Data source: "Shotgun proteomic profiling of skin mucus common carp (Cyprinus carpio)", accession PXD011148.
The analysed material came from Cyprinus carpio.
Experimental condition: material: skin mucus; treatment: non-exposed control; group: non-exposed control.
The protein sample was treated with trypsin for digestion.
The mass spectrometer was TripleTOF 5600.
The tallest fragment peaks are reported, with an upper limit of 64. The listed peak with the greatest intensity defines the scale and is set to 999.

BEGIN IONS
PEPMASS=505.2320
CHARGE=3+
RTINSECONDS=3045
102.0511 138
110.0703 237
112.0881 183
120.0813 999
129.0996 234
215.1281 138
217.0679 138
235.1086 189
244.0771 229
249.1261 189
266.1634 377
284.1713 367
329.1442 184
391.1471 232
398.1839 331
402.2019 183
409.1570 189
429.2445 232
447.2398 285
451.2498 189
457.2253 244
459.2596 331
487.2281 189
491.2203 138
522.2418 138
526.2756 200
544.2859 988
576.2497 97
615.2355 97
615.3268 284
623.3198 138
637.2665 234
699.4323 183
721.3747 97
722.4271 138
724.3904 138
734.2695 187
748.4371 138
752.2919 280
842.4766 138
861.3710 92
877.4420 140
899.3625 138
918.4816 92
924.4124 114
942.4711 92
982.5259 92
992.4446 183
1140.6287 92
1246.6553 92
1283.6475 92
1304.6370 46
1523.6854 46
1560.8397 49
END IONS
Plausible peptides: {"C[Carbamidomethyl]TFIDDFAPYHK": "99%"}
Elemental formula: C70H96N16O20S
Monoisotopic mass: 1512.6708 Da
Precursor error: +2.3 ppm
Share of listed intensity explained: 55%
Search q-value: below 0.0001
Fragment ions: immonium H (110.0703) | immonium F (120.0813) | b2-H2O (244.0771) | int TF (249.1261) | y2-H2O (266.1634) | y2 (284.1713) | b3-H2O (391.1471) | int PYH (398.1839) | b3 (409.1570) | y3 (447.2398) | b4 (522.2418) | y4-H2O (526.2756) | y4 (544.2859) | y5 (615.3268) | b5 (637.2665) | b6-H2O (734.2695) | b6 (752.2919) | b7 (899.3625) | y8 (992.4446)